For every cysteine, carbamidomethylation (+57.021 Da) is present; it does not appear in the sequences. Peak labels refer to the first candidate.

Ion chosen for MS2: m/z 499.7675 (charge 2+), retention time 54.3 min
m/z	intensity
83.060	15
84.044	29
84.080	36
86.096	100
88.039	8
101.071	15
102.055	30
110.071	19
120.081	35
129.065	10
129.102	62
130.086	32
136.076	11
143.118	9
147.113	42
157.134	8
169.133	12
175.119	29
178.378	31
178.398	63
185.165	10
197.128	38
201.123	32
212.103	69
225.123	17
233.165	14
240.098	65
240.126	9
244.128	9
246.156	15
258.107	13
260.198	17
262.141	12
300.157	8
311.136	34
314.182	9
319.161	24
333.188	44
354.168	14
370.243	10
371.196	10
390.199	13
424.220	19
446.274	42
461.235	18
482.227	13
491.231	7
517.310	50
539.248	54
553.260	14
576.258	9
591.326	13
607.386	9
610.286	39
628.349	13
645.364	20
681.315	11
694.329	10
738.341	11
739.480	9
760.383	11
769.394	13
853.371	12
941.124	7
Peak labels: 175.12 y1; 246.16 y2; 333.19 y3; 446.27 y4; 517.31 y5; 645.36 y6; 225.12 b2; 354.17 b3; 482.23 b4; 553.26 b5; 628.35 y6-NH3; 314.18 y6-H2O(2+); 84.04 a1; 197.13 a2; 86.10 L/I immonium; 101.07 Q immonium; 102.06 E immonium
Best match: [Gln->pyro-Glu]-QLEQALSAR
Confidence: confident
Competing matches: none found
Modified residues: cyclisation to pyroglutamate on the N-terminus
Elemental formula: C42H71N13O15
Calculated mass: 997.5193 Da
Error: +1.2 ppm
Taxon: Homo sapiens
Observed mass: 997.520 Da

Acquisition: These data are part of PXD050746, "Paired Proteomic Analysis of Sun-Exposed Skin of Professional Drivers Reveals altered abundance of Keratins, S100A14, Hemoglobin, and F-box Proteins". Organism of origin: Homo sapiens. Facial skin collected by microdermabrasion-like sampling; bead-vortex lysis, RapiGest extraction, reduction, alkylation, trypsin digestion, desalting; nanoLC-MS/MS data-dependent acquisition on Orbitrap Fusion Lumos, label-free XIC quantitation in PatternLab V. Recorded for this sample: material: facial skin (microdermabrasion sample). Proteolytic enzyme: trypsin. Instrument used: Orbitrap Fusion Lumos. Fragmentation used: HCD.